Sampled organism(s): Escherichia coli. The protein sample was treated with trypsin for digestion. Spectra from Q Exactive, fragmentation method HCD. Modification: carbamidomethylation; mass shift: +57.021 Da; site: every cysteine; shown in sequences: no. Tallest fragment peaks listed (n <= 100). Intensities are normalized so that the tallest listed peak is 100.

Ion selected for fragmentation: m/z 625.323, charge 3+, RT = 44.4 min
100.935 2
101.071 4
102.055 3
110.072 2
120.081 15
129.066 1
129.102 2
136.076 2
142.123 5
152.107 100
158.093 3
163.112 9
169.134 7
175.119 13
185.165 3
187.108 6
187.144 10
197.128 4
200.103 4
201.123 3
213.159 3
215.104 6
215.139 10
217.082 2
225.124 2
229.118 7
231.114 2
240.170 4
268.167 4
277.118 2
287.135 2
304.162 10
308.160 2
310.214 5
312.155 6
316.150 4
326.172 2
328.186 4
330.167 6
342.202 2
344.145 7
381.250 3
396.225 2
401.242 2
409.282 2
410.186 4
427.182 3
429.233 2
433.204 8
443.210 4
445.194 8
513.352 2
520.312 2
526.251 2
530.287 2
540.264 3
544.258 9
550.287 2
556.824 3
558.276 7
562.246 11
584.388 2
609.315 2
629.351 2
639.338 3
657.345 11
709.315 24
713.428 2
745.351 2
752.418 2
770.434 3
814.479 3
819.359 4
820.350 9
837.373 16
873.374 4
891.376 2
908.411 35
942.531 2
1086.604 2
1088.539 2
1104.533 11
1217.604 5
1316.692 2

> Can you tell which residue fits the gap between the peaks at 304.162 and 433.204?
Spacing 129.042 -> glutamate (E), residue mass 129.043.

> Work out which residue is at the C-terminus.
Arginine, i.e. R.

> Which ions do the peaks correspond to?
y(1) 175.119
y(2) 304.162
y(3) 433.204
y(4) 562.246
y(5) 709.315
y(6) 837.373
y(7) 908.411
y(8) 1104.533
y(9) 2+ 609.315
y(10) 1316.692
b(2) 215.139
b(3) 330.167
b(4) 429.233
b(5) 558.276
b(6) 657.345
b(7) 770.434
y(1)-NH3 158.093
y(2)-NH3 287.135
y(6)-H2O 819.359
y(6)-NH3 820.350
y(6)-H2O 2+ 410.186
y(7)-NH3 891.376
y(8)-NH3 2+ 544.258
b(2)-H2O 197.128
b(3)-H2O 312.155
b(5)-H2O 540.264
b(6)-H2O 639.338
b(7)-H2O 752.418
a(2) 187.144
a(4) 401.242
a(6) 629.351
VL-CO internal 185.165
DV-CO internal 187.108
AQ internal 200.103
VE-CO internal 201.123
VL internal 213.159
DV internal 215.104
TD internal 217.082
VE internal 229.118
K[Crotonyl]A-CO internal 240.170
K[Crotonyl]A internal 268.167
FE internal 277.118
LK[Crotonyl] internal 310.214
TDV internal 316.150
VEV internal 328.186
EVL internal 342.202
DVE internal 344.145
LK[Crotonyl]A internal 381.250
K[Crotonyl]AQ internal 396.225
VLK[Crotonyl] internal 409.282
TDVE internal 445.194
imm. Q 101.071
imm. E 102.055
imm. F 120.081

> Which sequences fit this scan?
ITDVEVLK[Crotonyl]AQFEEER 0.99